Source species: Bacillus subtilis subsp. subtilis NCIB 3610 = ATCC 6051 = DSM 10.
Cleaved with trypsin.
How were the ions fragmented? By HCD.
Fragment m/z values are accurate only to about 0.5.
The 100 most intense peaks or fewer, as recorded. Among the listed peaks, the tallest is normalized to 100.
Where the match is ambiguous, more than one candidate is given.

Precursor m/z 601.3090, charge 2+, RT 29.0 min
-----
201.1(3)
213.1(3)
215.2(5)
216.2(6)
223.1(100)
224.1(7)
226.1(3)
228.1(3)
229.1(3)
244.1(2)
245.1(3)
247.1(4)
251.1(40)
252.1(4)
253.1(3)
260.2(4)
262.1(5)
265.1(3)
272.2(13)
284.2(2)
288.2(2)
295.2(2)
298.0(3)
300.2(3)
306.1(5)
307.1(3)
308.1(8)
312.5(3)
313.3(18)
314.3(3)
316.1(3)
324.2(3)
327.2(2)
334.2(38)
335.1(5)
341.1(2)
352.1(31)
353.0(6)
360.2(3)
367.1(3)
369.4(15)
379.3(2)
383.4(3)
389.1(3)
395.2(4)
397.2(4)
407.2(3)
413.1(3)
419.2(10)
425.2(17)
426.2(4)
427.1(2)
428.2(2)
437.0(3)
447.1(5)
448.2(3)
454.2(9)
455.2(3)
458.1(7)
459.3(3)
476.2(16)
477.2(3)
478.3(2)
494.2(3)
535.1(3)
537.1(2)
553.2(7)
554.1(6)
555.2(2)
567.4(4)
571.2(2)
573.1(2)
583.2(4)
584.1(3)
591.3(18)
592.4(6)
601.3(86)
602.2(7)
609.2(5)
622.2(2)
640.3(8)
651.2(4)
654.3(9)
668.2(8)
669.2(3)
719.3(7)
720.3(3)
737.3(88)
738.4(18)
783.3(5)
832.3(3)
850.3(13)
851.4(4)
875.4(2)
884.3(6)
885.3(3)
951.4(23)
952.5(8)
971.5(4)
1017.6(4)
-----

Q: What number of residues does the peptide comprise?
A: Residue count: 10.

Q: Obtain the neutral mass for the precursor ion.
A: 1200.603 Da [(m/z − 1.00728) × 2].

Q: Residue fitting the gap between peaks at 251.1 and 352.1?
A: Observed 101.0, residue mass 101.0, matched to threonine (T).

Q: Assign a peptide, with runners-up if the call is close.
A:
- SYTLPSKYDK - 0.99

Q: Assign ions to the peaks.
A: a2 at 223.1, y2-H2O at 244.1, y2-NH3 at 245.1, b2 at 251.1, y2 at 262.1, a3 at 324.2, b3-H2O at 334.2, b3 at 352.1, b3 M+1 at 353.0, y6²⁺ at 369.4, y3 at 425.2, y3 M+1 at 426.2, b4-H2O at 447.1, y8²⁺ at 476.2, y4 at 553.2, y5-H2O at 622.2, y5 at 640.3, y6-H2O at 719.3, y6 at 737.3, y6 M+1 at 738.4, y7 at 850.3, y7 M+1 at 851.4, y8 at 951.4, y8 M+1 at 952.5